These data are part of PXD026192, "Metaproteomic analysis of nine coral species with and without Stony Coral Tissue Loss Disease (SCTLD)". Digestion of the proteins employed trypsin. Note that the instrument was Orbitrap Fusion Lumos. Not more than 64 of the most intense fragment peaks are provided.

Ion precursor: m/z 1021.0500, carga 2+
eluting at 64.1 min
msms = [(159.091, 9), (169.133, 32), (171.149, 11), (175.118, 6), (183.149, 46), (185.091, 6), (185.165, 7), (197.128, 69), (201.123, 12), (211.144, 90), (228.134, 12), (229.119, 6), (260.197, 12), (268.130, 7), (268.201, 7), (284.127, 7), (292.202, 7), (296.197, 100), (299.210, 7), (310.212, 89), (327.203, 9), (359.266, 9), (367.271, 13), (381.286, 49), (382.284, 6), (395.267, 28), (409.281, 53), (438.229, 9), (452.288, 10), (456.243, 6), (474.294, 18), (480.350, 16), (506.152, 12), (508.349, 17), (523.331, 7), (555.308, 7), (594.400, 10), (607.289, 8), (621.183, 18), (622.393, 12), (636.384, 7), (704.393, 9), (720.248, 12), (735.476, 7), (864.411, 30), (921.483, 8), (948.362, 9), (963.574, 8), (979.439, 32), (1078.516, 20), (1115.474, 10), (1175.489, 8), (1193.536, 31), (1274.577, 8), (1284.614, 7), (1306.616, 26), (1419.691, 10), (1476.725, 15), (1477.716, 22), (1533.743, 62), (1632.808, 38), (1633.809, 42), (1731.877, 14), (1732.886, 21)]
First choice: LPVVVGGLLDVDC[Carbamidomethyl]SEDIIK
Confidence: near certain
Error: +2.0 ppm
Bonds covered: 12 of 18
Observed mass: 2040.085 Da
Annotated peaks: int(PVV) 296.197, b2 211.144, b3 310.212, int(PV) 197.128, y14 1533.743, b4 409.281, a4 381.286, a2 183.149, y15 M+1 1633.809, y15 1632.808, int(PV-CO) 169.133, y8 979.439, y10 1193.536, y7 864.411, int(PVVV) 395.267, y11 1306.616, y16 M+1 1732.886, y9 1078.516, b5 508.349, y13 1476.725, y16 1731.877, int(GGL) 228.134, int(LD-CO) 201.123, y2 260.197, b7 622.393, a7 594.400, int(PVVVG) 452.288, y12 1419.691, int(VGGL) 327.203, b3-H2O 292.202, b8 735.476, int(LD) 229.119